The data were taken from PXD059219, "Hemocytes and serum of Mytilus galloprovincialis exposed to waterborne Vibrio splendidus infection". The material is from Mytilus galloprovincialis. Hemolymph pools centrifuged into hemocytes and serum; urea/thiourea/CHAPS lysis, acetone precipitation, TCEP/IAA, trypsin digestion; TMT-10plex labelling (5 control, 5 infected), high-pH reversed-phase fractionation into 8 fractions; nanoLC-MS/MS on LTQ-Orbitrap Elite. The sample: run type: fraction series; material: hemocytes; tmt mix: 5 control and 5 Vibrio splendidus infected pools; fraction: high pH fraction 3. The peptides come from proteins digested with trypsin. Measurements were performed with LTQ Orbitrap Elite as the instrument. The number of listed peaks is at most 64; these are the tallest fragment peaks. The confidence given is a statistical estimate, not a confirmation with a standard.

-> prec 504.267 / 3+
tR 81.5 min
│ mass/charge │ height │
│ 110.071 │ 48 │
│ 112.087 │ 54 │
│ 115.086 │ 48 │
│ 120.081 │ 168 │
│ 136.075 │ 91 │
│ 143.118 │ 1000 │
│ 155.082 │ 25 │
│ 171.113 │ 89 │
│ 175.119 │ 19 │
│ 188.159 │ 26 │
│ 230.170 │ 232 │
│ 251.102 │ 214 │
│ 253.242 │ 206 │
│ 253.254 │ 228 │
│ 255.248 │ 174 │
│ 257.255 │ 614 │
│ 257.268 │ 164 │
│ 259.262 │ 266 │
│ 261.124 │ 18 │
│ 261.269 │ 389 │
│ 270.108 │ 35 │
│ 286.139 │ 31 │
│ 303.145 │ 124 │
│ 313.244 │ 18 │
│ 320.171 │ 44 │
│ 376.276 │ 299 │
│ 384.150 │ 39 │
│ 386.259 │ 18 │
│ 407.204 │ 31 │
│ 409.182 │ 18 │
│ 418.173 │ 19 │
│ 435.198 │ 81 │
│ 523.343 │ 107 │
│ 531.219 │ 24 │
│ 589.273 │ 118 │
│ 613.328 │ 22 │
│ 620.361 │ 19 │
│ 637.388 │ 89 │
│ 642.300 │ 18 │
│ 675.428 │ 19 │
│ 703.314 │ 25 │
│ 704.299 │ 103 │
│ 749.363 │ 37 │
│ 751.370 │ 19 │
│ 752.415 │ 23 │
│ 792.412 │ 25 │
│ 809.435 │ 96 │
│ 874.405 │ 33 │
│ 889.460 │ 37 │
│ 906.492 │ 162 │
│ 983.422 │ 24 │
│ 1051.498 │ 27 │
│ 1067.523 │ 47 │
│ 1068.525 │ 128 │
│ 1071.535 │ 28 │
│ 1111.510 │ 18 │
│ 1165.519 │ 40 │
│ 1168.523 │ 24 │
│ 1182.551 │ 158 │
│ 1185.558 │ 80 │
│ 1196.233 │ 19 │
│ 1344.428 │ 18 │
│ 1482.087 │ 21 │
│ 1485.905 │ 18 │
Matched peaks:
m/z 376.28: y1 +K[+229.1629]
m/z 523.34: y2 +F
m/z 637.39: y3 +N
m/z 752.42: y4 +D
m/z 809.44: y5 +G
m/z 906.49: y6 +P
m/z 613.33: y8 2+ +YR
m/z 171.11: b2 +GL
m/z 286.14: b3 +D
m/z 874.41: b8
m/z 620.36: y3-NH3
m/z 792.41: y5-NH3
m/z 889.46: y6-NH3
m/z 143.12: a2
m/z 270.11: internal-PGD
m/z 384.15: internal-PGDN
m/z 435.20: internal-DYR
m/z 531.22: internal-PGDNF
m/z 112.09: imm. R-NH3
m/z 120.08: imm. F
m/z 136.08: imm. Y
m/z 230.17: intact tag
Possible peptides:
#1 GLDYRPGDNFK[+229.1629], 99%
Formula: C65[13C]4H104N17[15N]O20 | Calculated monoisotopic mass: 1509.7779 Da | Bonds covered: 8 of 10 | From protein: Transglutaminase-like domain-containing protein (MGAL_10B086807, A0A8B6H439) | Position in protein: 140-150 | Species: Mytilus galloprovincialis | Residues whose order the peaks leave open: G1-L2, Y4-R5